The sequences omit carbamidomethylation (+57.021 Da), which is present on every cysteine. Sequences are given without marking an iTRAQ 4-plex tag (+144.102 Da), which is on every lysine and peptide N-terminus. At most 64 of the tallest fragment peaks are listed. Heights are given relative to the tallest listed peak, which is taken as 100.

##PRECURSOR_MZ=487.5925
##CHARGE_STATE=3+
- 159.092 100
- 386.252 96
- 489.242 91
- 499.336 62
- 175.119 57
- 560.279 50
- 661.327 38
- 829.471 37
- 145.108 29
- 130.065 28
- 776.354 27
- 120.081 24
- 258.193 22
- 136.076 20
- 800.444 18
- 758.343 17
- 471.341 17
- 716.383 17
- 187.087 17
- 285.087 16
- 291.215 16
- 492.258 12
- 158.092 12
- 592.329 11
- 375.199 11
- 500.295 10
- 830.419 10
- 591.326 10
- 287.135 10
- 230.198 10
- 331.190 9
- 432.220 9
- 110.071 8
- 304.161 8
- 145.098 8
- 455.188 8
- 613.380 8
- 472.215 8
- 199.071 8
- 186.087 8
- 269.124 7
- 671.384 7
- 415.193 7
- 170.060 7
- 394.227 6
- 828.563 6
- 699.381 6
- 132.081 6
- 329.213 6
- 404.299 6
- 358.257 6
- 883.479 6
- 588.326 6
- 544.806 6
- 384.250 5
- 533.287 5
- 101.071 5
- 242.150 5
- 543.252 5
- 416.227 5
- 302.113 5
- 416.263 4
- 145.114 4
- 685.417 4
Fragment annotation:
- Imm-W, 159.092
- b2, 386.252
- y4, 489.242
- b3, 499.336
- y1, 175.119
- y5, 560.279
- y6, 661.327
- cleaved tag, 145.108
- y7, 776.354
- b1, 258.193
- b5, 800.444
- y7-H2O, 758.343
- a3, 471.341
- y1-NH3, 158.092
- y2-NH3, 287.135
- a1, 230.198
- y3, 432.220
- y2, 304.161
- y4-NH3, 472.215
- internal GQ, 186.087
- y3-NH3, 415.193
- a2, 358.257
- b6-H2O, 883.479
- Imm-Q, 101.071
- internal QI, 242.150
- y5-NH3, 543.252
- internal WD, 302.113
- b4, 685.417
Candidate sequences:
1. LQIWDTAGQER, probability 45%
2. LQLWDTAGQER, probability 45%
I/L variants: identical fragment masses.
Observed mass: 1459.756 Da

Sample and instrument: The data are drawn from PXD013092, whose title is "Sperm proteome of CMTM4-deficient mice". Organism of origin: Mus musculus. Sample conditions: material: sperm; itraq mix: Cmtm4 knockout and wild type. enzyme=trypsin. Acquired on Q Exactive.